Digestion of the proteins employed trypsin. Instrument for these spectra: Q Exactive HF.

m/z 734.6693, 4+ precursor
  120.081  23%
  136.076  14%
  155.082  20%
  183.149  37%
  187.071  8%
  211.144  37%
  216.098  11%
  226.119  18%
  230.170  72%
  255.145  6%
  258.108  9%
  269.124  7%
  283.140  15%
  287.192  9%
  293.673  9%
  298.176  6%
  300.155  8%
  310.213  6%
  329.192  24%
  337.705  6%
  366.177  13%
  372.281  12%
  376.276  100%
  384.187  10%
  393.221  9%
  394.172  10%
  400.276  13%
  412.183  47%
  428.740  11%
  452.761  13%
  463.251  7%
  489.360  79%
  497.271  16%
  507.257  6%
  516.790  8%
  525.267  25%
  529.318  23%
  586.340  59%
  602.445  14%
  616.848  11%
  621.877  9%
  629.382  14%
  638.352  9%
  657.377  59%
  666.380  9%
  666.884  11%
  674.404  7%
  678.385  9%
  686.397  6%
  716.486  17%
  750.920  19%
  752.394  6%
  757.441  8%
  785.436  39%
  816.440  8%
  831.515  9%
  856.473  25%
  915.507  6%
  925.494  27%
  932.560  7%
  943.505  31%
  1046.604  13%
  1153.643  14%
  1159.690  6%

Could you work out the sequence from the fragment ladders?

Taking the precursor at m/z 734.6693 with its charge of 4+, we get a neutral mass of 2934.648 Da.

Here is the y series, read from the C-terminus and starting from water plus a proton (19.018):
y1 376.276: +357.258 = K(+229.16)
y2 489.360: +113.084 = L/I
y3 602.445: +113.085 = L/I
y4 716.486: +114.041 = N
y5 831.515: +115.029 = D
y6 932.560: +101.045 = T
y7 1046.604: +114.044 = N
y8 1159.690: +113.086 = L/I
The last y ion falls 1775.97 short of MH+, which corresponds to a gap of unknown composition

b ladder from the N-terminus, baseline proton = 1.007:
b1 287.192: +286.185 = G with the terminal +229.16
b2 400.276: +113.084 = L/I
b3 529.318: +129.042 = E
b4 586.340: +57.022 = G
b5 657.377: +71.037 = A
b6 785.436: +128.059 = Q
b7 856.473: +71.037 = A
b8 943.505: +87.032 = S
b10 1153.643: +210.138 = a gap that may be L/I + P (this step gives no order)

The complement of y 1159.690 lies 623.33 from b 1153.643: a gap of unknown composition

Reading, N- to C-terminus: (tmt)-GLEGAQAS[210.138][623.33]LNTDNLLK(tmt) (unresolved stretches are given as masses). L is written for L/I.

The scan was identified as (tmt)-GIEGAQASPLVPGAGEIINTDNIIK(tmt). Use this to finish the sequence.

- PL: calculated 210.137, observed 210.138
- VPGAGEI: calculated 623.328, observed 623.33
Peptide mass: 2934.643 Da (calculated).

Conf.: secure, 99%
Peak identities: 155.082 int PG, 183.149 int PL-CO, 187.071 int EG, 211.144 int PL, 216.098 int NT, 226.119 int PGA, 230.170 whole tag, 258.108 int EGA, 283.140 int PGAG, 287.192 b1, 298.176 int SPL, 300.155 int IEG, 310.213 int PLV, 372.281 a2, 376.276 y1, 384.187 int QASP, 400.276 b2, 412.183 int PGAGE, 489.360 y2, 525.267 int PGAGEI, 529.318 b3, 586.340 b4, 602.445 y3, 629.382 a5, 657.377 b5, 716.486 y4, 757.441 a6, 785.436 b6, 831.515 y5, 856.473 b7, 915.507 a8, 925.494 b8-H2O, 932.560 y6, 943.505 b8, 1046.604 y7, 1153.643 b10, 1159.690 y8